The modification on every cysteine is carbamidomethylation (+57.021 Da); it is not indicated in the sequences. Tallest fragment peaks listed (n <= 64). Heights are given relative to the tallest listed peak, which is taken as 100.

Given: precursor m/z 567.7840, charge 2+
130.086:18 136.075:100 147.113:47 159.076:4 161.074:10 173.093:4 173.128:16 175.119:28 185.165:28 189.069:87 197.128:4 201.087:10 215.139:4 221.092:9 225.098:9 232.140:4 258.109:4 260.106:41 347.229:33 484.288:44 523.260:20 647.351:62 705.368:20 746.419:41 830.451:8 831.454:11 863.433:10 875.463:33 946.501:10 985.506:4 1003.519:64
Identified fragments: 130.086 is y1-NH3, 136.075 is Y immonium, 147.113 is y1, 161.074 is a2, 173.093 is int(AE-CO), 189.069 is b2, 201.087 is int(AE), 225.098 is int(HS), 258.109 is int(GAE), 260.106 is b3, 347.229 is y3, 484.288 is y4, 647.351 is y5, 746.419 is y6, 875.463 is y7, 946.501 is y8, 985.506 is y9-H2O, 1003.519 is y9
Putative peptide: MGAEVYHSLK
Conf.: 99%
Precursor mass error: -0.4 ppm
Share of listed intensity explained: 79%
Cleavages seen: 8 of 9
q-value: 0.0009
Precursor neutral mass: 1133.553 Da
Order taken from the database: S8-L9

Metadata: The peptides come from proteins digested with trypsin. Spectra from Q Exactive.